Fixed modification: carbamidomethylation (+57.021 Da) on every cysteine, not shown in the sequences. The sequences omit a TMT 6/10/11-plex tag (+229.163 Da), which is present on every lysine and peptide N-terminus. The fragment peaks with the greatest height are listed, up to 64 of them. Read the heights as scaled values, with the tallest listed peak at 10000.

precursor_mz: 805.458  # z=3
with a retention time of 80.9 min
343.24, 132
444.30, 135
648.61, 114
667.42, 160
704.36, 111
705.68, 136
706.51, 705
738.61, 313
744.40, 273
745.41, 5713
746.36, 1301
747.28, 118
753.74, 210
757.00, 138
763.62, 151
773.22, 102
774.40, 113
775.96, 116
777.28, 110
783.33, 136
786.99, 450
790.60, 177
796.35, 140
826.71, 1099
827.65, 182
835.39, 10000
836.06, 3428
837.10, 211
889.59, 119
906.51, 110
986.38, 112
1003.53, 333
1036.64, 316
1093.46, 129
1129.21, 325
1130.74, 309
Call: ITWDPPKDNGGATINK [confident]
Elemental formula: C100[13C]12H179N24[15N]3O31; Monoisotopic mass: 2413.3574 Da; Matched intensity: 73%; Cleavages seen: 5 of 15; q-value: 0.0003; Organism: Homo sapiens; Order not shown by the fragments: T2-D4, K7-D8, N9-K16
Annotation: b8^2+ = 706.51; y10^2+ = 738.61; b4 = 745.41; b4 M+1 = 746.36; y11^2+ = 786.99; y12-H2O^2+ = 826.71; y12^2+ = 835.39; y8 = 1003.53; y15^2+ = 1036.64

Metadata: The sample was taken from Homo sapiens. Recorded for this sample: fraction: 18. Enzyme used for proteolysis: trypsin. MS/MS on Orbitrap Fusion Lumos, fragmentation by CID. Expect fragment mass errors of up to 0.5 m/z.